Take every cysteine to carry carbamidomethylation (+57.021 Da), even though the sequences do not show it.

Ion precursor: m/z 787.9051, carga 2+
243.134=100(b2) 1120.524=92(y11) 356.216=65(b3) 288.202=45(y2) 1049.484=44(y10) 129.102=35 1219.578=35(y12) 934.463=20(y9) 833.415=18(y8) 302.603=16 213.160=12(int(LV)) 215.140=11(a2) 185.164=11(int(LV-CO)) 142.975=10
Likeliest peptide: LELVADTGSTNADLR, very strong
Elemental formula: C65H111N19O26
Theoretical neutral mass: 1573.7948 Da
Mass error: +0.6 ppm
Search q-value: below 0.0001
Measured neutral mass: 1573.796 Da
Order not shown by the fragments: L1-E2, G8-D13, L14-R15

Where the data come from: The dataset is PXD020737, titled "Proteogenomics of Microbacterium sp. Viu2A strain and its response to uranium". Sampled organism(s): Microbacterium sp. The sample: strain: Viu2A. Proteolysis: trypsin. Instrument for these spectra: Q Exactive HF.